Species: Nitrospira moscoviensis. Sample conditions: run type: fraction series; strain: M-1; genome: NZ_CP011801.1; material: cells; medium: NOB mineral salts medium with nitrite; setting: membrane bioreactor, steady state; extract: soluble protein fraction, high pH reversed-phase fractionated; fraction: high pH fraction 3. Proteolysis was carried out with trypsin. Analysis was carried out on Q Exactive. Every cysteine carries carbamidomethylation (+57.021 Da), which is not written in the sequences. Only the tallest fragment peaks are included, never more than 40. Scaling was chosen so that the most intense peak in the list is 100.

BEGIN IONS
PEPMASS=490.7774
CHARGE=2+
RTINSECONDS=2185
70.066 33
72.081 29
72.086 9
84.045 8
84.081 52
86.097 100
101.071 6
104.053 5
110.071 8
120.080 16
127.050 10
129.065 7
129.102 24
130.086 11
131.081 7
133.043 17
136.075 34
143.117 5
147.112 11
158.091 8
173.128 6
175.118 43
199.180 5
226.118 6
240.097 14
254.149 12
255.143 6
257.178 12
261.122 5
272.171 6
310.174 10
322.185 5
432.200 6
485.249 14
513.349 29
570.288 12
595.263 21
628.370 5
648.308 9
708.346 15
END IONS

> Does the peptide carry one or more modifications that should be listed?
Yes, the peptide has cyclisation to pyroglutamate on the N-terminus.

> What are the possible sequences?
[Gln->pyro-Glu]-QQIDPLKR
Conf.: 99%

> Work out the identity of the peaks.
- 175.12: y1
- 513.35: y4
- 257.18: y4²⁺
- 628.37: y5
- 240.10: b2
- 158.09: y1-NH3
- 84.05: a1
- 70.07: imm. P
- 84.08: imm. K-NH3
- 86.10: imm. L/I
- 101.07: imm. Q